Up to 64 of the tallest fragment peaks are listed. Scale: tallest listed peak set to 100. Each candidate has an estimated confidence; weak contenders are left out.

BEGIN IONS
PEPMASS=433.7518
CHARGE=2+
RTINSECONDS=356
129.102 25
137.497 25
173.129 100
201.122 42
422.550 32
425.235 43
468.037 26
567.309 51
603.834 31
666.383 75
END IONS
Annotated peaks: 129.102: y(1)-H2O; 173.129: a(2); 201.122: b(2); 425.235: p-NH3²⁺; 567.309: y(4); 666.383: y(5)
Match: SLVYEKK
Posterior probability: 90%
Mods: none
Formula: C40H67N9O12
Monoisotopic mass: 865.4909 Da
Precursor error: -2.2 ppm
Share of listed intensity explained: 75%
Cleavages seen: 2 of 6
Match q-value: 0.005
Taxon: Eubacterium maltosivorans

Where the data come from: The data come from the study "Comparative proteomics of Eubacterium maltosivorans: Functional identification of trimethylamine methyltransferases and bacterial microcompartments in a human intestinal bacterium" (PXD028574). The sample is from Eubacterium maltosivorans. Sample details: material: cells; medium: basal medium with 2.5 g/L peptone and 2.5 g/L yeast extract; time: late exponential phase. Proteins were proteolysed with trypsin. The measurements used Orbitrap Exploris 480 as the mass spectrometer and HCD for fragmentation.